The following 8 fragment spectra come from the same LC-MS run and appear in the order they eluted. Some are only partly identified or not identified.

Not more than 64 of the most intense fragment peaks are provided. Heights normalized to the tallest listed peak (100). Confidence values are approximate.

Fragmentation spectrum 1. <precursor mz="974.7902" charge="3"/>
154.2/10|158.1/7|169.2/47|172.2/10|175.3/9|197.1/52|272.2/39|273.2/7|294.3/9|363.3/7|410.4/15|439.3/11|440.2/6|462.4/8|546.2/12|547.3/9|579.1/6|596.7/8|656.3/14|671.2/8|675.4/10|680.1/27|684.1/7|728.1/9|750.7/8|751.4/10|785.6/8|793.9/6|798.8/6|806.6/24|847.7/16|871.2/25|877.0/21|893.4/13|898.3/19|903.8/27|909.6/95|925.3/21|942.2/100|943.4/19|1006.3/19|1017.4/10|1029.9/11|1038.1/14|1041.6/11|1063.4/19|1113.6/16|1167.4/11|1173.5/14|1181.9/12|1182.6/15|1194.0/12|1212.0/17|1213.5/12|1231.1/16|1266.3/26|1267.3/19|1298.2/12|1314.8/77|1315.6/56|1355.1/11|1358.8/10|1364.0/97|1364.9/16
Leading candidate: VPPPAPPSKPKEAEEGPTGASESQDS[+79.9663]PR [high, 95%]
Annotation: y1-NH3 at 158.1 | a2 at 169.2 | y1 at 175.3 | b2 at 197.1 | y2 at 272.2 | b3 at 294.3 | a4 at 363.3 | y3 at 439.3 | b5 at 462.4 | b7 or y12 2+ at 656.3 | b16 2+ at 806.6 | y7 at 898.3 | y26 3+ at 909.6 | precursor-H3PO4 3+ at 942.2 | y19-H2O 2+ at 1017.4 | y20-H3PO4 2+ at 1041.6 | y22-H2O 2+ at 1173.5 | y22 2+ at 1182.6 | y12-H3PO4 at 1213.5 | y23 2+ at 1231.1 | y26-H3PO4 2+ or y25 2+ at 1314.8 | y26 2+ at 1364.0

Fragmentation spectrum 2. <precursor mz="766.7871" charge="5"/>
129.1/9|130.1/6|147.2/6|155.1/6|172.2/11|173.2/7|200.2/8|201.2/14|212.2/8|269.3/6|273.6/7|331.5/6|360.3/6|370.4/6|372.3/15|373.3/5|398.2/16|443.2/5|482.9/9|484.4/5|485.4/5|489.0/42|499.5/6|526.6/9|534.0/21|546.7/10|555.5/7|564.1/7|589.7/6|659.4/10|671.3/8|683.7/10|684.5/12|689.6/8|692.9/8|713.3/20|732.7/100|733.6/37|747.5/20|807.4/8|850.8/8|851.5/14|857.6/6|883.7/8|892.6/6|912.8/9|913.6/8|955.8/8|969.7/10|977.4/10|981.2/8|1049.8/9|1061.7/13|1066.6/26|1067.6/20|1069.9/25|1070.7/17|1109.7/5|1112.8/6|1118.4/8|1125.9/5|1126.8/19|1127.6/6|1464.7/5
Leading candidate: VTINKQQNAESQGKAPEEQGLLPNGEPSQHSSAPQK selected as M+3 [moderate, 75%] or VTINKQQNAESQGKAPEEQGLLPN[+0.9840]GEPSQHSSAPQK selected as M+2 [very low, 15%]
Either deamidation, or the instrument picked a heavier isotope.
Annotation for the leading candidate: y1 at 147.2 | b2 at 201.2 | y3 at 372.3 | y3 13C at 373.3 | b9 2+ at 499.5 | y10 2+ at 534.0 | b10 2+ at 564.1 | b6 at 684.5 | y14 2+ at 732.7 | b17 2+ at 912.8 | y9 or a9 at 969.7 | b18 2+ at 977.4 | y10 at 1066.6 | y10 13C at 1067.6 | b20 2+ at 1069.9 | b10-NH3 at 1109.7 | b10 at 1126.8 | b10 13C at 1127.6

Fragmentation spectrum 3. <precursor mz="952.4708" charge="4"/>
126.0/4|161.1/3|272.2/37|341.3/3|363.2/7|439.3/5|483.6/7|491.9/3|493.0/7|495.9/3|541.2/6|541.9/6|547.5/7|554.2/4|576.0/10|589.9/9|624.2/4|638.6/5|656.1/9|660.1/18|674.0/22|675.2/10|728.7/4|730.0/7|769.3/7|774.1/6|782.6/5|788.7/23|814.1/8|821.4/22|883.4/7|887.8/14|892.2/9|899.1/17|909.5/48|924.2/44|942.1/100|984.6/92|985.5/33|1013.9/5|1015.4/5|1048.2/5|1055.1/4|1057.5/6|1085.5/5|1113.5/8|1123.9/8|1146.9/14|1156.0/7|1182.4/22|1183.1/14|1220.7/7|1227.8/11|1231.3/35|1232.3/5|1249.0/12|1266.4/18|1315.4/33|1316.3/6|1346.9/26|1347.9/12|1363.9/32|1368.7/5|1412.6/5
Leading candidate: TSTLTRPKVPPPAPPSKPKEAEEGPTGASESQDS[+79.9663]PR [high, 95%]
Annotation: a2 at 161.1 | y2 at 272.2 | y3-H3PO4 at 341.3 | y3 at 439.3 | y4 at 554.2 | b11 2+ at 589.9 | b12 2+ at 638.6 | b13 2+ at 674.0 | y6 at 769.3 | y22 3+ or y23-H3PO4 3+ at 788.7 | y15 2+ or b23 3+ at 814.1 | y23 3+ at 821.4 | b26 3+ at 899.1 | y26 3+ or y27-H3PO4 3+ at 909.5 | y27 3+ at 942.1 | b9 at 984.6 | y10-H3PO4 at 1015.4 | y10 at 1113.5 | b22-H2O 2+ or b34-H3PO4 3+ at 1146.9 | b22 2+ at 1156.0 | y23-H3PO4 2+ or y22 2+ at 1182.4 | y23 2+ at 1231.3 | b24 2+ at 1249.0 | y25-H3PO4 2+ or y24 2+ at 1266.4 | y25 2+ at 1315.4 | b13 at 1346.9 | y26 2+ at 1363.9 | y13 at 1368.7

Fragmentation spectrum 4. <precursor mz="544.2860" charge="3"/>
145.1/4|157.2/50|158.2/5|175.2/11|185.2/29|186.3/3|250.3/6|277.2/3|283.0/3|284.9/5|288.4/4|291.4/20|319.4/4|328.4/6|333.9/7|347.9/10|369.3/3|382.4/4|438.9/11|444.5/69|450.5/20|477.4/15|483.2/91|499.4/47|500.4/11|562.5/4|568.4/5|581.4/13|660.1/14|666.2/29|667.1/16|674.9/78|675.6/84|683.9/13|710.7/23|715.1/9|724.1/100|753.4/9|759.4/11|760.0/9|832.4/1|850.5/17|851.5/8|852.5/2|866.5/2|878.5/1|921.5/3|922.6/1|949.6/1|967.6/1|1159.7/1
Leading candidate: IAPQRAQISS[+79.9663]PNLR [very high, 98%]
Annotation: a2 or y1-H2O at 157.2 | y1 at 175.2 | b2 at 185.2 | y4 2+ at 250.3 | y5-H3PO4 2+ at 284.9 | y2 at 288.4 | b6 2+ at 319.4 | y6-H3PO4 2+ at 328.4 | y5 2+ at 333.9 | a4 at 382.4 | y12-H3PO4 3+ or y11 3+ at 450.5 | y12 3+ or b9 2+ at 483.2 | y4 at 499.4 | y4 13C at 500.4 | y10-H3PO4 2+ at 562.5 | y5-H3PO4 at 568.4 | y5 at 666.2 | y5 13C at 667.1 | y11 2+ at 675.6 | y13-H3PO4 2+ at 710.7 | y12-H2O 2+ at 715.1 | y12 2+ at 724.1 | y6 at 753.4 | y13 2+ at 759.4 | y7 at 866.5 | b8 at 878.5 | y9-H3PO4 at 967.6

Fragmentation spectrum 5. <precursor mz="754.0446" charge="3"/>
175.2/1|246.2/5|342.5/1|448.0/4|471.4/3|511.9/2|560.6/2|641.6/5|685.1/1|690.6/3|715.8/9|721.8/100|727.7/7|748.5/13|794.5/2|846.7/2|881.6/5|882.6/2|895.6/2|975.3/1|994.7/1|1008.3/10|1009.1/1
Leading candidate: GRLAERAAS[+79.9663]QGSDSPLLPAQR [moderate, 70%] or GRLAERAASQGS[+79.9663]DSPLLPAQR [very low, 5%]
Localization is not certain.
Annotation for the leading candidate: y1 at 175.2 | b9-H3PO4 2+ at 448.0 | y4 at 471.4 | b13-H3PO4 2+ at 641.6 | b13 2+ at 690.6 | precursor-H3PO4 3+ at 721.8 | precursor-H2O 3+ at 748.5 | b17-H3PO4 2+ at 846.7 | y8 at 881.6 | y8 13C at 882.6

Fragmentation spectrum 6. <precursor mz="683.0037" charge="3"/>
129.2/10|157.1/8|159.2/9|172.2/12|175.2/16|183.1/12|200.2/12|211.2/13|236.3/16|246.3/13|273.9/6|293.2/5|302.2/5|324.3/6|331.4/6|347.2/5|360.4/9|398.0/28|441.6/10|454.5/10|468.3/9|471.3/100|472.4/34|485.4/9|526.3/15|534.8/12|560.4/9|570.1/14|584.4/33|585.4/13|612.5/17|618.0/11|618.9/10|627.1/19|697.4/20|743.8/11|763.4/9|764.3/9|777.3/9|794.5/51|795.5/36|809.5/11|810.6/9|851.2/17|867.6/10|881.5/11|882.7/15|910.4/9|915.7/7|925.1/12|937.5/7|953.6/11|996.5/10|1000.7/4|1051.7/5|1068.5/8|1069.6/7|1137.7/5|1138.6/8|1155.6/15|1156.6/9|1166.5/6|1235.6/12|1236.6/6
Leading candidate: LAERAAS[+79.9663]QGSDSPLLPAQR [moderate, 65%] or LAERAASQGS[+79.9663]DSPLLPAQR [very low, 30%]
Localization is not certain.
Annotation for the leading candidate: y1-H2O or a2 at 157.1 | y1 at 175.2 | y7 2+ at 398.0 | y8 2+ at 441.6 | b8 2+ at 454.5 | y4 at 471.3 | y4 13C at 472.4 | b10 2+ at 526.3 | b11-H3PO4 2+ at 534.8 | y5 at 584.4 | y5 13C at 585.4 | b6 at 612.5 | b13-H3PO4 2+ or b12 2+ at 627.1 | y6 at 697.4 | y7 at 794.5 | b8-H3PO4 at 809.5 | y16 2+ at 867.6 | y8 at 881.5 | y9 at 996.5 | b10 at 1051.7 | b11-H3PO4 at 1068.5 | b11-H3PO4 13C at 1069.6 | b12-H3PO4 at 1155.6 | b12-H3PO4 13C at 1156.6 | b11 at 1166.5 | b12-H2O at 1235.6 | b12-H2O 13C at 1236.6

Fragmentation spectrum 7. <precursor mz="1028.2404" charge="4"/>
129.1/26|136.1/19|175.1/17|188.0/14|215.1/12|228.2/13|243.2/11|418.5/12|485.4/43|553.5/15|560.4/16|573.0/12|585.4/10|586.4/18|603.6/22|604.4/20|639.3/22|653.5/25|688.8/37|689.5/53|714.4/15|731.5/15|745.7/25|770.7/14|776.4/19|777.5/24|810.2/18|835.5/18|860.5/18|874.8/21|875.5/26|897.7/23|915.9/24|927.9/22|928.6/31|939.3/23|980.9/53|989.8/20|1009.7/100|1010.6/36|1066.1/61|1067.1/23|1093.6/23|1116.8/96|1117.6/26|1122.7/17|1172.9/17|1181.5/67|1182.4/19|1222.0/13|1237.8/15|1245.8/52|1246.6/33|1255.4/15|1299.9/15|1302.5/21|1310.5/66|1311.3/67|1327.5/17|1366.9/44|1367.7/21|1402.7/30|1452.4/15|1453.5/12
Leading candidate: ARFKVGESSEDVALEEETIYEN[+0.9840]EGFRPYAEDTLSAR selected as M+1 [low, 45%] or ARFKVGESSEDVALEEETIYENEGFRPYAEDTLSAR selected as M+2 [low, 45%]
Either deamidation, or the instrument picked a heavier isotope.
Annotation for the leading candidate: immonium Y at 136.1 | y1 at 175.1 | b2 at 228.2 | b5-NH3 at 585.4 | b12 2+ at 653.5 | b13 2+ at 688.8 | b14 2+ at 745.7 | b15 2+ at 810.2 | b8 at 875.5 | y16 2+ at 928.6 | b18 2+ at 989.8 | y19 2+ at 1116.8 | y10 at 1122.7 | y20 2+ at 1181.5 | b32 3+ at 1222.0 | y33 3+ or y21 2+ at 1245.8 | y22 2+ at 1310.5 | y23 2+ at 1366.9 | y24 2+ at 1402.7 | y25 2+ at 1452.4

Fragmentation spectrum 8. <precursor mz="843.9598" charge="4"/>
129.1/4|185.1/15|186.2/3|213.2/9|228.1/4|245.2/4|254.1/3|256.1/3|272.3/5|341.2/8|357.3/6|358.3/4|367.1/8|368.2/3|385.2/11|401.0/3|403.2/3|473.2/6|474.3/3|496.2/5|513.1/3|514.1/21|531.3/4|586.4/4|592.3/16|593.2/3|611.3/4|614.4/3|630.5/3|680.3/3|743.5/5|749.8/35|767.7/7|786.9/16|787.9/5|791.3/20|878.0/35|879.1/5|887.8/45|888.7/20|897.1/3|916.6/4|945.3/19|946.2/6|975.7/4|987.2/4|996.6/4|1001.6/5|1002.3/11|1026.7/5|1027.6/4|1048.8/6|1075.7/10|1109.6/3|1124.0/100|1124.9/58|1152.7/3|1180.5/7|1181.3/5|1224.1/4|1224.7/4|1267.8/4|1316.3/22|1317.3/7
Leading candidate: LVQN[+0.9840]GTEPSSLPFLDPNARPLVPEVSIKTPR [low, 45%] or LVQNGTEPSSLPFLDPN[+0.9840]ARPLVPEVSIKTPR [very low, 35%]
Localization is not certain.
Annotation for the leading candidate: a2 at 185.1 | b2 at 213.2 | y2-H2O at 254.1 | y2 at 272.3 | b3 at 341.2 | b5-NH3 at 496.2 | y9 2+ at 514.1 | y16 3+ at 592.3 | b7 at 743.5 | y20 3+ at 749.8 | b15-H2O 2+ at 791.3 | y24 3+ at 878.0 | y16 2+ at 887.8 | y17 2+ at 945.3 | y18 2+ at 1001.6 | y9 at 1026.7 | y9 13C at 1027.6 | b11-H2O at 1109.6 | y20 2+ at 1124.0 | b12 at 1224.7

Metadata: Sample origin: Homo sapiens. Interactome study of the invadopodia scaffold protein TKS5 (SH3PXD2A) in MDA-MB-231 breast cancer cells plated for 90 min on fibrillar type I collagen. Anti-GFP immunoprecipitates from cells stably expressing TKS5-GFP were compared with those from parental cells not expressing TKS5-GFP, in biological triplicate. Sample details: strain: MDA-MB-231; material: cell lysate; treatment: plated on fibrillar type I collagen; time: 90 min on collagen; extract: anti-GFP immunoprecipitation (GFP-Trap), on-bead digest. The proteins were cleaved with trypsin. Instrument: Orbitrap Fusion, HCD. The fragment scans are low resolution (about ±0.5 m/z).